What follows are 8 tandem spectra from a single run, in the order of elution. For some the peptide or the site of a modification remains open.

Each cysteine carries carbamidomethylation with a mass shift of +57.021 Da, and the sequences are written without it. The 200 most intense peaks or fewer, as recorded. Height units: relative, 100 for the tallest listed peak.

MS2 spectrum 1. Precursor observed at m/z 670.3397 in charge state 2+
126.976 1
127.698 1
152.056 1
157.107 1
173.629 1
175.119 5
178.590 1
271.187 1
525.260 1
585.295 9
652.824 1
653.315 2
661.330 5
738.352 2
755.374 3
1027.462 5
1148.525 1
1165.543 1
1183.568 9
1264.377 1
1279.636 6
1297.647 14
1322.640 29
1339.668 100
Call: RRPESEPPSER
Confidence: 90%
PTMs: none
Cleavages seen: 4 of 10
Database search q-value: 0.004
Order taken from the database: P3-E6, P7-E10
Peaks accounted for: precursor 1339.668, y5 585.295, y10 1183.568, precursor-H2O(2+) 661.330, y1 175.119, y9 1027.462, b6 755.374, b6-NH3 738.352, b10 1165.543, b10-NH3 1148.525, y1-H2O 157.107

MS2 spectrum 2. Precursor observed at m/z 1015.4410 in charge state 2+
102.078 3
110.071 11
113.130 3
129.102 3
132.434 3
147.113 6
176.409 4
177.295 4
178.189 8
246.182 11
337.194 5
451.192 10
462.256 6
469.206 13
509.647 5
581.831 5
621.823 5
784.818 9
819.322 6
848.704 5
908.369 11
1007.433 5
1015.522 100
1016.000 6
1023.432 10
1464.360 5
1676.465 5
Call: [Acetyl]-TTSHMNGHVTEESDSEVK
Confidence: 90%
PTMs: acetylation on the N-terminus
Cleavages seen: 6 of 17
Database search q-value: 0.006
Order taken from the database: T1-H4, M5-H8, T10-D14, S15-E16
Peaks accounted for: b4 469.206, y2 246.182, imm H 110.071, b8 908.369, b4-H2O 451.192, y9 1023.432, b14(2+) 784.818, b15-H2O(2+) 819.322, y4 462.256, y1 147.113, b9 1007.433, y1-H2O 129.102

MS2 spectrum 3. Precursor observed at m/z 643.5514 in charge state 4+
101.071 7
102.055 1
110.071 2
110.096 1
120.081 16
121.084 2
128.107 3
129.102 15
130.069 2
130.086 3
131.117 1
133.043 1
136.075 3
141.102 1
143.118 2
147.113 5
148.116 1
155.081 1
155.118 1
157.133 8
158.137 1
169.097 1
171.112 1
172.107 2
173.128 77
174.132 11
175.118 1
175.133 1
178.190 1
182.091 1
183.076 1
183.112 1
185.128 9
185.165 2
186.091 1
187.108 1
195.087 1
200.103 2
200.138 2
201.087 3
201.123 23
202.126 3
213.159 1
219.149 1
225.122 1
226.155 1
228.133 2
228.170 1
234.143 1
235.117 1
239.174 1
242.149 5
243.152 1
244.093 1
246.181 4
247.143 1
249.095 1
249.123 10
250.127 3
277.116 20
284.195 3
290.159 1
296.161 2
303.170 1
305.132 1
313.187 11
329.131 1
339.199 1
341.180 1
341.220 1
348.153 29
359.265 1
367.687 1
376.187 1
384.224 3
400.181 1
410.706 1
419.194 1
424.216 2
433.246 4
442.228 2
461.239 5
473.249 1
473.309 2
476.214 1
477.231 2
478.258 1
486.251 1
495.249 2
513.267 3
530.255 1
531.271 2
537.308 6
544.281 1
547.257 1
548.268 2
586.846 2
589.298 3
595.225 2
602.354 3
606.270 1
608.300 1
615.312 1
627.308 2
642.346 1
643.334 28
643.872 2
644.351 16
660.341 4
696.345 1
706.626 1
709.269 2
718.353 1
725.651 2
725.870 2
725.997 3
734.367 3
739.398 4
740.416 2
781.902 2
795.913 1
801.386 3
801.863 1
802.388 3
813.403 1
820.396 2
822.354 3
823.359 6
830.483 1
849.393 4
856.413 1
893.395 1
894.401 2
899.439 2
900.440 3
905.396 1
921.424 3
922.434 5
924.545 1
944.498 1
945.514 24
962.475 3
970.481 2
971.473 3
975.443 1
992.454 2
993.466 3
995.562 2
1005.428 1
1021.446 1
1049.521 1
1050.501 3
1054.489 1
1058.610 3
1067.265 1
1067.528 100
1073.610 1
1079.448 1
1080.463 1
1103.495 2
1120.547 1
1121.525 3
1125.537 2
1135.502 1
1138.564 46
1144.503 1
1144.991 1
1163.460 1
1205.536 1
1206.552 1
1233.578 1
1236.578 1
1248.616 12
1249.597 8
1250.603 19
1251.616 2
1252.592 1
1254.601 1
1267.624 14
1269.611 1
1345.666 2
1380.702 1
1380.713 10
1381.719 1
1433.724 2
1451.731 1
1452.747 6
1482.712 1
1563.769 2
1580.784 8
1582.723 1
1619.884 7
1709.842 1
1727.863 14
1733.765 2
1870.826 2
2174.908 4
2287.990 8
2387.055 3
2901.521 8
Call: LAVLGSCHMFSDQYLDKEENSK
Confidence: 90%
PTMs: only the fixed ones
Cleavages seen: 15 of 21
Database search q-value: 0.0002
Order taken from the database: L1-A2, G5-C7, F10-D12, E19-N20
Peaks accounted for: imm F 120.081, y1-H2O 129.102, b2 185.128, a2 157.133, y19 2287.990, imm Q 101.071, y1 147.113, y7 849.393, y18 2174.908, imm Y 136.075, y8 962.475, y20 2387.055, y1-NH3 130.086, y6 734.367, b3 284.195, y4 477.231, imm H 110.071, y14 1733.765, imm F iso1 121.084, y10(2+) 627.308, y15 1870.826, y9 1125.537, b19-H2O(2+) 1103.495, y10-NH3 1236.578, y6(2+) 367.687, y5 606.270, y19(2+) 1144.503, y13(2+) 801.863, a2 iso1 158.137, y2 234.143, imm E 102.055, b8-H2O(2+) 410.706, y18-NH3(2+) 1079.448, y1 iso1 148.116, y19-H2O(2+) 1135.502, imm C(cam) 133.043
Likely interfering peptide: TVFEALQAPACHENLVK, charge 3, m/z 643.00; its peaks: b2 201.123, y2 246.181, y3 359.265, y4 473.309, b5 548.268, y5 602.354, y7 899.439, y8 970.481, y9 1067.528, y10 1138.564

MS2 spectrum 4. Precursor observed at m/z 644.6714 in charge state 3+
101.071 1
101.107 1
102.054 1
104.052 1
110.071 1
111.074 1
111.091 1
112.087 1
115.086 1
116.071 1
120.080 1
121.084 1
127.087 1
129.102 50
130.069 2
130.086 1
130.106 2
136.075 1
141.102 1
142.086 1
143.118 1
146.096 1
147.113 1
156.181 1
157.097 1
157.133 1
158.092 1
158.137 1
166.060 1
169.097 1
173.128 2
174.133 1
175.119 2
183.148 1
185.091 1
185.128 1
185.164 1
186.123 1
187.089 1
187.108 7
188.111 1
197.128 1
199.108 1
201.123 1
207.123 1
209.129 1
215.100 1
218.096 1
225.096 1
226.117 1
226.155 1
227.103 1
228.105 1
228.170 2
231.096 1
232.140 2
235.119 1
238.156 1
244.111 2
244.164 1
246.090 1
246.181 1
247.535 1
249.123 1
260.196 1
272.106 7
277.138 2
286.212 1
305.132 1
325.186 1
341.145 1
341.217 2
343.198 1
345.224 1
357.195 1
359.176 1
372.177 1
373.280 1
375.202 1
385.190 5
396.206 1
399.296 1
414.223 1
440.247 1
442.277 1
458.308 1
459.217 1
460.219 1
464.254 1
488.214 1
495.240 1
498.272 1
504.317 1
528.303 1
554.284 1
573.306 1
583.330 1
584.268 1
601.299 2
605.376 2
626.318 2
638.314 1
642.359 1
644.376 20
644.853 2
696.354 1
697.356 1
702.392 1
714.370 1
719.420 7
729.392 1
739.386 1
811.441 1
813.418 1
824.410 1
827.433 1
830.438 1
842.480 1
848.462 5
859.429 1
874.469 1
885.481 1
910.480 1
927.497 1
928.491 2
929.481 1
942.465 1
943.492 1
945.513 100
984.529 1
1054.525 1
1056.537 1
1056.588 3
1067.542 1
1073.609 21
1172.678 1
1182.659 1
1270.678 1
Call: none found

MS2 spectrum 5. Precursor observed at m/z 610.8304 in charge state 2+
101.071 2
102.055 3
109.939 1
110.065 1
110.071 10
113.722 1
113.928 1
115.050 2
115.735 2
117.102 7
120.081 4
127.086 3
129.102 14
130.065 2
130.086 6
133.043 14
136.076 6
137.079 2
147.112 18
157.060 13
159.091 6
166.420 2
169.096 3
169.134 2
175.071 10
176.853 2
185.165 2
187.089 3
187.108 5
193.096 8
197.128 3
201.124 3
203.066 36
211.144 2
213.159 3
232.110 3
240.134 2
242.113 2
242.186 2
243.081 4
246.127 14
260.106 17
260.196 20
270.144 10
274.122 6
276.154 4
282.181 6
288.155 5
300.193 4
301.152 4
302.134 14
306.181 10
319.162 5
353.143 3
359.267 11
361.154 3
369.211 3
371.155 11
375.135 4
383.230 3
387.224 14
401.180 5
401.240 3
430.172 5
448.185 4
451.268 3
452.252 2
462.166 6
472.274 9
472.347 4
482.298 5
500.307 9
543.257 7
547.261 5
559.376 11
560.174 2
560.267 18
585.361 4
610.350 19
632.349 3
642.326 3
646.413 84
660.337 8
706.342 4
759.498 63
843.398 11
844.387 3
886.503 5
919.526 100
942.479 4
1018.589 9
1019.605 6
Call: SDVCISSLVLK
Confidence: 99%
PTMs: only the fixed ones
Cleavages seen: 9 of 10
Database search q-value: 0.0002
Order taken from the database: S1-D2
Peaks accounted for: y8 919.526, y6 646.413, y7 759.498, b2 203.066, y2 260.196, y1 147.112, int VC 260.106, int SSLV 387.224, y1-H2O 129.102, b3 302.134, imm C(cam) 133.043, int CI-CO 246.127, y3 359.267, y5 559.376, int ISS-H2O 270.144, a2 175.071, y9 1018.589, int CI 274.122, int SLV-H2O 282.181, b4 462.166, y1-NH3 130.086, int ISS 288.155, int DVC 375.135, y4 472.347, int CISS 448.185, int SLV 300.193, int CIS 361.154, y8-H2O(2+) 451.268, b8-H2O 844.387, int IS 201.124, int ISSL 401.240, int VC-CO 232.110, int LV 213.159, y2-H2O 242.186, int LV-CO 185.165

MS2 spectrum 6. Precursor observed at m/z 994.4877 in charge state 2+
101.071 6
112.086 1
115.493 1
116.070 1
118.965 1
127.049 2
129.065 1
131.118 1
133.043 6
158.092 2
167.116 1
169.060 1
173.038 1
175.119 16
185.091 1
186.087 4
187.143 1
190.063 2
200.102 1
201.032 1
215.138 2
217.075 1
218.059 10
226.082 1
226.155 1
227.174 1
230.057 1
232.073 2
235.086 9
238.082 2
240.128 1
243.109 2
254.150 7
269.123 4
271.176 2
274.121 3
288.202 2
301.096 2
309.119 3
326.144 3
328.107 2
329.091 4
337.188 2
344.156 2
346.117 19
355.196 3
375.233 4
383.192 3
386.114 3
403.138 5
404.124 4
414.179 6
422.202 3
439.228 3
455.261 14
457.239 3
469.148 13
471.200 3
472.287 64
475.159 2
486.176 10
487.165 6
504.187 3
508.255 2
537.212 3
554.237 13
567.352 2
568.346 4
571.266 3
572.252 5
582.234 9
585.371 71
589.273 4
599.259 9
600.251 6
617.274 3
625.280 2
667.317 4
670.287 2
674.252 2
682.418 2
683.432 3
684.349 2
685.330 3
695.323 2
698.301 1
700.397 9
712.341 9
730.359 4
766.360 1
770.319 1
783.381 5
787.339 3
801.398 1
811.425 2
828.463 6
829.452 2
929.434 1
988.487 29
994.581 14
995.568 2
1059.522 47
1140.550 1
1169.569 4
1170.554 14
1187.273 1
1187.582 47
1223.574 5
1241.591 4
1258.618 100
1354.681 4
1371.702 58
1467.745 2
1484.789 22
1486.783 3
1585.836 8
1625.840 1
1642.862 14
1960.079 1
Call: CGQGTLLAQACQDLPSIR
Confidence: 99%
PTMs: only the fixed ones
Cleavages seen: 16 of 17
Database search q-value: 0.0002
Order taken from the database: C1-G2
Peaks accounted for: y11 1258.618, y5 585.371, y4 472.287, y12 1371.702, y9 1059.522, y10 1187.582, y8 988.487, y13 1484.789, b3 346.117, y1 175.119, y4-NH3 455.261, y10-NH3 1170.554, y15 1642.862, b5-H2O 486.176, b2 218.059, y6 700.397, b7-H2O 712.341, b6-H2O 599.259, y14 1585.836, a1 133.043, b5-NH3 487.165, imm Q 101.071, y7 828.463, b8-H2O 783.381, b4 403.138, int GQ 186.087, a6 589.273, y11-NH3 1241.591, b7 730.359, b3-NH3 329.091, int CQD 404.124, y3 375.233, y10-H2O 1169.569, y5-NH3 568.346, y12-NH3 1354.681, b6 617.274, b4-NH3 386.114, b5 504.187, int ACQD 475.159, y7-NH3 811.425, y2 288.202, int TL 215.138, y1-NH3 158.092, y2-NH3 271.176, int AC 232.073, b3-H2O 328.107, int GQGT 344.156, int GQG 243.109, a2 190.063, b8 801.398, int PS 185.091, int AQ 200.102, y15-NH3 1625.840, int TL-CO 187.143, int LL 227.174, imm R-NH3 112.086

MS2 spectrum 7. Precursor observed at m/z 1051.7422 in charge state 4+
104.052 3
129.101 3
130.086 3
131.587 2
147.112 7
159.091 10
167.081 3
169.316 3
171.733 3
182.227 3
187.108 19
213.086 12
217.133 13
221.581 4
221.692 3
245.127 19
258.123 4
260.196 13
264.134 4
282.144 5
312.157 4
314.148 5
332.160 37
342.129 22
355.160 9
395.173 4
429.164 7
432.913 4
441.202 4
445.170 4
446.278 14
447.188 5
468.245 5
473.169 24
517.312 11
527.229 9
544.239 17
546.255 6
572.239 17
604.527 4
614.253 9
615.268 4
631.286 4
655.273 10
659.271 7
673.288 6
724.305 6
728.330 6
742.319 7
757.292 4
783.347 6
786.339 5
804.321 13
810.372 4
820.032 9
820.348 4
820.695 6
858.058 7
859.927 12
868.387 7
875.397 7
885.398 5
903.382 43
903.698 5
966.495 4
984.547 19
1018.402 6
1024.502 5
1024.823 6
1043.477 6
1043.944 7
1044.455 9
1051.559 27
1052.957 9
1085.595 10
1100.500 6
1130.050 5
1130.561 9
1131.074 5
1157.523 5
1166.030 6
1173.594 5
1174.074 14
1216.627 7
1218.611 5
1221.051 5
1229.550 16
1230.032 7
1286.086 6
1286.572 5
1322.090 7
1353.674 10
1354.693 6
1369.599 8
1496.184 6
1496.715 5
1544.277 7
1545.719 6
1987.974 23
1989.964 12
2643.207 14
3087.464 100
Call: DVPFSPDEMVPPSMNSQSGTIGPDHLDHMTPEQIAWLK
Confidence: 90%
PTMs: none
Cleavages seen: 16 of 37
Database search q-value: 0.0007
Order taken from the database: D1-P3, F4-S5, P6-M9, P11-Q17, G19-I21, G22-D24, H25-D27, P31-I34
Peaks accounted for: y28 3087.464, int PFS 332.160, int PDEM 473.169, y17 1987.974, int PDE 342.129, y8 984.547, a2 187.108, int PFSPD 544.239, int PDEMV 572.239, y3 446.278, y2 260.196, y14(2+) 859.927, y4 517.312, y9 1085.595, imm W 159.091, y11 1353.674, int PPSMN 527.229, y20(2+) iso1 1130.561, int PEQ 355.160, y10 1216.627, y1 147.112, int SPDE 429.164, b5 546.255, b9 1018.402, y21(2+) 1173.594, y20(2+) 1130.050, int PFS-H2O 314.148, int PPS 282.144, int PEQI 468.245, int FSPD 447.188, b3 312.157, int PPS-H2O 264.134, imm M 104.052, y1-H2O 129.101, y1-NH3 130.086

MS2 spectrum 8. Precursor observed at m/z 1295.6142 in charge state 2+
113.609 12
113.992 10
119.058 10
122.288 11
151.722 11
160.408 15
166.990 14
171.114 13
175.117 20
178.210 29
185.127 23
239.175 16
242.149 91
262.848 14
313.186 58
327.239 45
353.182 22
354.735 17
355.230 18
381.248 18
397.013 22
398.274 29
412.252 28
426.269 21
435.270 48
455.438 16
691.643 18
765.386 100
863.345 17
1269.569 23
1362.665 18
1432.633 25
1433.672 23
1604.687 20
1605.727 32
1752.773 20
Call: LAGLAVQADFGDYNQFDSQDFLR
Confidence: 90%
PTMs: none
Cleavages seen: 10 of 22
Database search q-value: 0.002
Order taken from the database: L1-A2, V6-F10, G11-D12, N14-D17, S18-D20, F21-L22
Peaks accounted for: y6 765.386, b3 242.149, int AGLA 313.186, y3 435.270, a4 327.239, a5 398.274, int LAVQ 412.252, y11 1432.633, b2 185.127, y10 1269.569, b5 426.269, y1 175.117, y13 1604.687, b4 355.230, int GL 171.114

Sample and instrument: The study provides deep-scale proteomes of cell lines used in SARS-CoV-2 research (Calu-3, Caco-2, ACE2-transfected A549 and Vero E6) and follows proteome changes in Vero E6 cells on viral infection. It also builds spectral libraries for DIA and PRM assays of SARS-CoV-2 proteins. Protease for the digest: trypsin. Acquisition was done on Orbitrap Fusion Lumos.